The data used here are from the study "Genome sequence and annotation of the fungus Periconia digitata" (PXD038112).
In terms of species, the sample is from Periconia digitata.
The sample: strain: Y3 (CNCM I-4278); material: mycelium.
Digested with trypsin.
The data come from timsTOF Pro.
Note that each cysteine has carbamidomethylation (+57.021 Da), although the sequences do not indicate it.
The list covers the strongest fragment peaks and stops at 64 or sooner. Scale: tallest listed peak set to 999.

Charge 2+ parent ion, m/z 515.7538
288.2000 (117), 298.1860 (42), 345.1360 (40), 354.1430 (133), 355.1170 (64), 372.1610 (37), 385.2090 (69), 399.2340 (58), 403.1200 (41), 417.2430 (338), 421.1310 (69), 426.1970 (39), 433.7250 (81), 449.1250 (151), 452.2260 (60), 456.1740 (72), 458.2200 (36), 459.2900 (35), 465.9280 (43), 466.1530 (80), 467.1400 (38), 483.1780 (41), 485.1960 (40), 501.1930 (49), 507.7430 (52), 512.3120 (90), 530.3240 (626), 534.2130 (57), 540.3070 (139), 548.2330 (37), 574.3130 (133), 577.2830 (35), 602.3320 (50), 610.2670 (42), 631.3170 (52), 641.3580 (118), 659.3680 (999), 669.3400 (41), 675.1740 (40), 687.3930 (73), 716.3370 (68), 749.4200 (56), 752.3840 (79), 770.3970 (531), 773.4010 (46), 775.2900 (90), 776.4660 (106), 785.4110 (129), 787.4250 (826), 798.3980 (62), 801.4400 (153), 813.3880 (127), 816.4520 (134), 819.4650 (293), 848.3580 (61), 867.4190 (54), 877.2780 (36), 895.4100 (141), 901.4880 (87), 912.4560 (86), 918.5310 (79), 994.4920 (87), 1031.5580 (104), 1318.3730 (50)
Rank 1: ENQELEIR, 99%
Calculated mass: 1029.5091 Da
Precursor error: -15.6 ppm
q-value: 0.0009
Species: Periconia digitata
Measured neutral mass: 1029.493 Da
Order not fixed by the main ion series: I7-R8
Peak identities:
ion	m/z
y2	288.2000
b3-H2O	354.1430
b3-NH3	355.1170
y6-H2O²⁺	385.2090
y3-H2O	399.2340
y3	417.2430
b4-H2O	483.1780
b4	501.1930
y4-H2O	512.3120
y4	530.3240
y5-H2O	641.3580
y5	659.3680
y6-NH3	770.3970
y6	787.4250
y7	901.4880